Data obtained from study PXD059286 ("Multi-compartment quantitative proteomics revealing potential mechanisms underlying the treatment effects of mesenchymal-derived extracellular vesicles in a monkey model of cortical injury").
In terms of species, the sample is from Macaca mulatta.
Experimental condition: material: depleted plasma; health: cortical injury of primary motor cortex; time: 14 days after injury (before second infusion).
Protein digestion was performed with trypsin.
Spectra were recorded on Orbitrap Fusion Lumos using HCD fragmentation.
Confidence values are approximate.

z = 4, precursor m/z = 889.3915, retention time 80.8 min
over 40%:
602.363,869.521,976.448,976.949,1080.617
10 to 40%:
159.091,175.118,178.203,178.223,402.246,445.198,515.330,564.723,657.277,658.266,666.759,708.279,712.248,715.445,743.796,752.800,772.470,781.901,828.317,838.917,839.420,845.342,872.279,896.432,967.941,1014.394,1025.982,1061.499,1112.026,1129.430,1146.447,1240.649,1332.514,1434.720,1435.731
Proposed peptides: {"QC[Carbamidomethyl]RPN[Deamidated]GMWDGETAVC[Carbamidomethyl]DNGAGHC[Carbamidomethyl]PNPGISLGAVR": "98%"}
Mods: carbamidomethylation on C2, deamidation on N5, carbamidomethylation on C15 and carbamidomethylation on C22 | Elemental formula: C144H224N48O50S4 | Error: +0.7 ppm | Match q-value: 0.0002 | Source protein: Complement C2 (EGK_14737, A0A8J8XKY4) | Location: 130-162 | Protein's organism: Macaca mulatta | Precursor neutral mass: 3553.537 Da | Residues the ladder does not order: Q1-R3, P4-N5, G6-M7, W8-D9, G10-E11, G18-A19, G20-H21, P23-N24, G30-V32
Annotated peaks: 159.091 imm(W); 175.118 y1; 402.246 y4; 445.198 b3; 515.330 y5; 564.723 b9-H2O 2+; 602.363 y6; 657.277 b5; 666.759 b11 2+; 708.279 b12-H2O 2+; 715.445 y7; 743.796 b13-H2O 2+; 752.800 b13 2+; 772.470 y8; 781.901 y16 2+; 828.317 b7-NH3; 838.917 y17 2+; 839.420 y17 2+ isotope; 845.342 b7; 869.521 y9; 896.432 y18 2+; 967.941 y19-NH3 2+; 976.448 y19 2+; 976.949 y19 2+ isotope; 1014.394 b8-NH3; 1025.982 y20 2+; 1061.499 y21 2+; 1080.617 y11; 1112.026 y22 2+; 1129.430 b9-NH3; 1146.447 b9; 1240.649 y12; 1332.514 b11; 1434.720 y14; 1435.731 y14 isotope